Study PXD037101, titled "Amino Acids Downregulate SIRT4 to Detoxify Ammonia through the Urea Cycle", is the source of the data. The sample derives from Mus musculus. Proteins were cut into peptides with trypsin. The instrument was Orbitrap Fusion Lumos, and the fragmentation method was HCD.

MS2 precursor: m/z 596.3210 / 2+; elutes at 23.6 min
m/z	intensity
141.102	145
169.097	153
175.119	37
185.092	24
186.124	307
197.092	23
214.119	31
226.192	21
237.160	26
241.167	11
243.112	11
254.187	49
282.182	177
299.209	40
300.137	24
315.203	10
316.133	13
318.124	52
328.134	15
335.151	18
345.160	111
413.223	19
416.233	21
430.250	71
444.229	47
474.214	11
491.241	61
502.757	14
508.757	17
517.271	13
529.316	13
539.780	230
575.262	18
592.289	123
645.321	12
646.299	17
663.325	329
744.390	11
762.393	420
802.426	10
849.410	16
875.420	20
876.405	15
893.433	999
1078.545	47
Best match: IK[Carbamidomethyl]MVATGVC[Carbamidomethyl]R 0.90
Modifications: carbamidomethylation on K2 and carbamidomethylation on C9 | Calculated monoisotopic mass: 1190.6264 Da | Share of listed intensity explained: 72% | Cleavages seen: 8 of 9 | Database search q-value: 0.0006 | Species: Mus musculus | Observed mass: 1190.627 Da | Order not fixed by the main ion series: G7-V8
What each peak is: 175.119 y1, 282.182 b2-17, 299.209 b2, 318.124 y2-17, 335.151 y2, 413.223 b3-17, 416.233 internal K[Carbamidomethyl]MV, 430.250 b3, 474.214 y4-17, 491.241 y4, 529.316 b4, 539.780 y9(2+), 575.262 y5-17, 592.289 y5, 645.321 y6-18, 646.299 y6-17, 663.325 y6, 744.390 y7-18, 762.393 y7, 875.420 y8-18, 876.405 y8-17, 893.433 y8, 1078.545 y9